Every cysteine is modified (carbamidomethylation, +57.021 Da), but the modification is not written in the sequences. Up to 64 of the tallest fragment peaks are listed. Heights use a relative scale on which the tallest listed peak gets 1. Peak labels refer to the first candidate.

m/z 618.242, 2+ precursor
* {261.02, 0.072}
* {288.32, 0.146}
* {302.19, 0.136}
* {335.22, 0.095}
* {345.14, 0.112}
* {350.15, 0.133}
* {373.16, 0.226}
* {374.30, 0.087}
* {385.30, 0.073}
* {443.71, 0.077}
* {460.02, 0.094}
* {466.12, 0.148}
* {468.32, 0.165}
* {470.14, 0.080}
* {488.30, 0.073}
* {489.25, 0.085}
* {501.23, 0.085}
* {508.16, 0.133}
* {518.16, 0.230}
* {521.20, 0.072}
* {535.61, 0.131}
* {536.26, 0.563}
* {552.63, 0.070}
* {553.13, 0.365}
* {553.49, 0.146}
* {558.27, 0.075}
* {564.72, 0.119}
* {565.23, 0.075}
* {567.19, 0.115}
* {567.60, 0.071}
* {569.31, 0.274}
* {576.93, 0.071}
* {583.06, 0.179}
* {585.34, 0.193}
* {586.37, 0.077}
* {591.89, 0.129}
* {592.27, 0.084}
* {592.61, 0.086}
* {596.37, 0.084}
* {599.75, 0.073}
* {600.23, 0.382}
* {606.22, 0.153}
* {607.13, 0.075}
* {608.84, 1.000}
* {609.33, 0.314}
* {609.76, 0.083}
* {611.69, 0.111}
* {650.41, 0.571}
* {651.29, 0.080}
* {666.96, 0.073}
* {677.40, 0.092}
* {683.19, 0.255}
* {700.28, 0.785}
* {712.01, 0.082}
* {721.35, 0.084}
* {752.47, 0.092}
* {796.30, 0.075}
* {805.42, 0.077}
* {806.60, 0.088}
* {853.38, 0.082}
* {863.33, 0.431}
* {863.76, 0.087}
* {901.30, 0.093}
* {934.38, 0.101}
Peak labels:
y2	335.22
y3	466.12
y4	553.13
y5	700.28
y6	863.33
y7	934.38
b3	302.19
b4	373.16
b5	536.26
b6	683.19
b8	901.30
b5-H2O	518.16
a4	345.14
p-H2O²⁺	608.84
Plausible peptides:
1. ADDAYFSMCR 0.99
Mods: only the fixed ones; Share of listed intensity explained: 43%; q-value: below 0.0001; Protein: Protein kinase domain-containing protein (AB1Y20_016196, A0AB34IFN7); Location: 184-193; Neutral mass: 1234.469 Da

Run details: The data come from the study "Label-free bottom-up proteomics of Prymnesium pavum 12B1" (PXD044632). Sample species: Prymnesium parvum. Sample details: strain: 12B1; material: lyophilized cell pellet; extract: tryptic peptides (urea/SDS lysate). Digestion was done with trypsin. Instrument used: Orbitrap Fusion. Fragmentation used: CID. Fragment tolerance: 0.5 m/z.